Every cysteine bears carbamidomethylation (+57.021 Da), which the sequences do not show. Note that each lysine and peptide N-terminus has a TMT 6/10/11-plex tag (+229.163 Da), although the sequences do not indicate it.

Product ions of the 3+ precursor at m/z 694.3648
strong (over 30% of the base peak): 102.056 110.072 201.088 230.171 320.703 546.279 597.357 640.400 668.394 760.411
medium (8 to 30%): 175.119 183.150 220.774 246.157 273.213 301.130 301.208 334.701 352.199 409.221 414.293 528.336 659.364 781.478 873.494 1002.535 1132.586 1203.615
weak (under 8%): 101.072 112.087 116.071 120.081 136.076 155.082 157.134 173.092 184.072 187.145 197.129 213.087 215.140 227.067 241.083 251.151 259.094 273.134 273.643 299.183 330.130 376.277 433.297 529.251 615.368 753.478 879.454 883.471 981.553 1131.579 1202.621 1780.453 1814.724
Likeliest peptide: ALNS[+79.9663]ALAEEITLHYAR
Match confidence: 0.99
Elemental formula: C86[13C]4H147N23[15N]O30P
Calculated mass: 2080.0557 Da
Explained intensity: 76%
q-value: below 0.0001
Protein match: Protein phosphatase 1 regulatory subunit 3F (Ppp1r3f, Q9JIG4)
Position in protein: 542-557
Protein's organism: Mus musculus
Measured neutral mass: 2080.073 Da
Labelled peaks: 102.056 -> Imm-E, 110.072 -> Imm-H, 112.087 -> Imm-R-NH3, 136.076 -> Imm-Y, 173.092 -> internal AE-CO, 175.119 -> y1, 187.145 -> internal IT-CO, 197.129 -> internal IT-H2O, 201.088 -> internal AE, 215.140 -> internal IT, 230.171 -> intact tag, 241.083 -> internal EE-H2O, 246.157 -> y2, 251.151 -> internal LH, 259.094 -> internal EE, 273.134 -> internal HY-CO, 273.213 -> a1, 273.643 -> y4++, 301.130 -> internal HY, 301.208 -> b1, 330.130 -> internal AEE, 352.199 -> internal TLH, 409.221 -> y3, 414.293 -> b2, 528.336 -> b3, 529.251 -> y4-NH3, 546.279 -> y4, 597.357 -> b4-H3PO4, 659.364 -> y5, 668.394 -> b5-H3PO4, 760.411 -> y6, 781.478 -> b6-H3PO4, 873.494 -> y7, 879.454 -> b6, 981.553 -> b8-H3PO4, 1002.535 -> y8, 1131.579 -> y9, 1202.621 -> y10

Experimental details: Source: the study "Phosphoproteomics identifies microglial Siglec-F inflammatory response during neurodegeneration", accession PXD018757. Biological source: Mus musculus. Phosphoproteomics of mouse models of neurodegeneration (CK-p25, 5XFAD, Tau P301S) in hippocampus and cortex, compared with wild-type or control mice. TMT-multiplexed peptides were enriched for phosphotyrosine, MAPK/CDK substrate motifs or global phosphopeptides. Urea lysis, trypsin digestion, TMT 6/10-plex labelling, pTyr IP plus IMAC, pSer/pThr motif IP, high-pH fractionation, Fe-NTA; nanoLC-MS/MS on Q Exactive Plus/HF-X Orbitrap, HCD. The sample: method: TMT labelled, phosphopeptide enrichment, LC-MS/MS. The proteins underwent trypsin digestion. Ion dissociation was performed by HCD.